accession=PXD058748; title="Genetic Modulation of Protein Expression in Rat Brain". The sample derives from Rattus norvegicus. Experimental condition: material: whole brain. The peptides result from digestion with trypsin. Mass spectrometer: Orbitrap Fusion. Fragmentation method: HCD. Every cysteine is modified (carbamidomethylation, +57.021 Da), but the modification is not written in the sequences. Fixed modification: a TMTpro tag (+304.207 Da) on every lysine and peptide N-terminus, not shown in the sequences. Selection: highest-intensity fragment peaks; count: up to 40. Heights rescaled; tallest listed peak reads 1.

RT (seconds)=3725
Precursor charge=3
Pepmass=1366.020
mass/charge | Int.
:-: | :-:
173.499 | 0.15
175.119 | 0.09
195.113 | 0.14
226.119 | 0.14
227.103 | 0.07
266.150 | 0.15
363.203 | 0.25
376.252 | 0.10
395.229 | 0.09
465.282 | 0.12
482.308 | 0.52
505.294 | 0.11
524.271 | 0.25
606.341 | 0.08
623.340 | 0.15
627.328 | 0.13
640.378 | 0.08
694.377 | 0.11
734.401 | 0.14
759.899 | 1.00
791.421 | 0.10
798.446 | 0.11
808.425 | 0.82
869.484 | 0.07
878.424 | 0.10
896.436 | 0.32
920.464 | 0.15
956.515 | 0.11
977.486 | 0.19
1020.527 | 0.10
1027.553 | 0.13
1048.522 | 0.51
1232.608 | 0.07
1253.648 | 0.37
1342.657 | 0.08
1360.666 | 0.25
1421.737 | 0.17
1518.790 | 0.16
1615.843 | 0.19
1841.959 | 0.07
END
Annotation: y1 +R (175.119); y4 +PPL (482.308); y6 +SA (640.378); y8 +SA (798.446); y9 +A (869.484); y10 +S (956.515); y11 +A (1027.553); y13 +PE (1253.648); y13 2+ (627.328); y15 +PA (1421.737); y16 +P (1518.790); y16 2+ (759.899); y17 +P (1615.843); y17 2+ (808.425); b1 +A (376.252); b2 +E (505.294); b3 +T (606.341); b5 +GA (734.401); b6 +G (791.421); b7 +E (920.464); b8 +G (977.486); b9 +A (1048.522); b11 +PS (1232.608); b12 +Q (1360.666); y4-NH3 (465.282); b12-H2O (1342.657); a9 (1020.527); int PP (195.113); int QP (226.119); int PE (227.103); int PPA (266.150); int PPPA (363.203); int PPTV (395.229); int PPTVE (524.271); int PPTVEV (623.340)
Top hit: AETGAGEGAPSQPPTVEVASDPQPPPAPEASASASAPPLR - near certain
Formula: C170[13C]7H280N46[15N]2O63; Calculated mass: 4095.0357 Da; Share of listed intensity explained: 91%; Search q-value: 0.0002; From protein: Synaptic vesicle membrane protein VAT-1 homolog (Vat1, Q3MIE4); Location: 21-60